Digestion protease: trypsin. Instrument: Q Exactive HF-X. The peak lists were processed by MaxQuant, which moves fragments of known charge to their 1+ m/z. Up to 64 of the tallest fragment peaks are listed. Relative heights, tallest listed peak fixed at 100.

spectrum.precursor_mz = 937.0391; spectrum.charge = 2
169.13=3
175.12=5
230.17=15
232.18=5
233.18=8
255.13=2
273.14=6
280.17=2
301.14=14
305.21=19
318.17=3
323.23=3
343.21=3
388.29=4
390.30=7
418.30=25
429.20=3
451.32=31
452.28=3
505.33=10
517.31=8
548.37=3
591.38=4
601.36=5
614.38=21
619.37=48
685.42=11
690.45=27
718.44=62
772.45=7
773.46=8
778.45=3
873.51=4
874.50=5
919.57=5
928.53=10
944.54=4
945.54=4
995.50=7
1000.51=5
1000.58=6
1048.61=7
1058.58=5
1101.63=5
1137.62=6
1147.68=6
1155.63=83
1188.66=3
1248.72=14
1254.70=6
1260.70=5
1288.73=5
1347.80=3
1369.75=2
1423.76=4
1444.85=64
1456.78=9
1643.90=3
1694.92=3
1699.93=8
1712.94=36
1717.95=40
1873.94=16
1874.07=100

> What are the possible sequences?
[TMTpro]-LSNVPNATSAYK[TMTpro]
Estimated confidence: 99%

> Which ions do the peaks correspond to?
305.21 cleaved tag; 390.30 a1; 418.30 b1; 451.32 y1; 505.33 b2; 591.38 a3; 601.36 b3-18; 614.38 y2; 619.37 b3; 685.42 y3; 690.45 a4; 718.44 b4; 772.45 y4; 873.51 y5; 944.54 y6; 945.54 y6 M+1; 1000.58 b7; 1058.58 y7; 1101.63 b8; 1137.62 y8-18; 1155.63 y8; 1188.66 b9; 1254.70 y9

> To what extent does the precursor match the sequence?
Calc. m/z 937.0374, error +1.8 ppm.